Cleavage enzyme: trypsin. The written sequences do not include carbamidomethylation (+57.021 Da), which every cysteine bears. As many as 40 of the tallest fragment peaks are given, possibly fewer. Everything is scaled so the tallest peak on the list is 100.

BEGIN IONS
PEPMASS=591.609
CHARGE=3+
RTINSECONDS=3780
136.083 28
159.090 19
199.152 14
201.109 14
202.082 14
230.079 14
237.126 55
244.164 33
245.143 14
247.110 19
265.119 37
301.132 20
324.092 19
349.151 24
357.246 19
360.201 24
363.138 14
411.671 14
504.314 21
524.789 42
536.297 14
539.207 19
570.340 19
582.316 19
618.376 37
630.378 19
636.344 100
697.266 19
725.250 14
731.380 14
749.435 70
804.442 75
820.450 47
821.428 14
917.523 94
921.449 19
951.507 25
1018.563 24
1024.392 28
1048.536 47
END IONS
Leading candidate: YCNTWPMAISMLASK 90%
Elemental formula: C78H121N19O22S3
Calculated monoisotopic mass: 1771.8096 Da
Intensity explained: 32%
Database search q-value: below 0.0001
Order taken from the database: Y1-W5, S10-K15
Fragment assignments: imm. W at 159.090 | y10++ at 524.789 | y6 at 636.344 | y7 at 749.435 | y8 at 820.450 | y9 at 951.507 | b8 at 1024.392 | y10 at 1048.536